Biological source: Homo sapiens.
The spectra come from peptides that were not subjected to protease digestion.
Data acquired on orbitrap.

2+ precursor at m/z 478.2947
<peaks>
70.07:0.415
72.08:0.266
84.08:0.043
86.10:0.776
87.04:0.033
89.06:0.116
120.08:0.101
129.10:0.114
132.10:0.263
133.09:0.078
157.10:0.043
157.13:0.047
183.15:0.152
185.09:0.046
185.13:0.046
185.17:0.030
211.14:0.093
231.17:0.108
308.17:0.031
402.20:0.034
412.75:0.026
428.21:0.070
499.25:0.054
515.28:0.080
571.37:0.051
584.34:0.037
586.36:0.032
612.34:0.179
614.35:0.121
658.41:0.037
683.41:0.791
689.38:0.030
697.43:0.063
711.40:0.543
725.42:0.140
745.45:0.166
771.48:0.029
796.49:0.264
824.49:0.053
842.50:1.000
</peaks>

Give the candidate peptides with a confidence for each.
LPSDKALVL
Posterior probability: 99%

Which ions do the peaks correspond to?
m/z 842.50: y8
m/z 86.10: L/I immonium
m/z 70.07: P immonium
m/z 72.08: V immonium
m/z 796.49: a8
m/z 132.10: y1
m/z 612.34: b6
m/z 745.45: y7
m/z 183.15: a2
m/z 725.42: b7
m/z 231.17: y2
m/z 211.14: b2
m/z 428.21: PSDK internal
m/z 697.43: a7
m/z 499.25: PSDKA internal
m/z 824.49: b8
m/z 157.13: AL-28 internal
m/z 185.09: PS internal
m/z 185.13: AL internal
m/z 157.10: PS-28 internal
m/z 84.08: K-17 immonium
m/z 658.41: y6
m/z 584.34: a6
m/z 402.20: SDKA internal
m/z 412.75: b8^2

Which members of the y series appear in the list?
y1, y2, y6, y7 and y8.

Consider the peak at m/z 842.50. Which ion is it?
m/z 842.50 is assigned as y8, that is, the last 8 residues (PSDKALVL), charge 1+.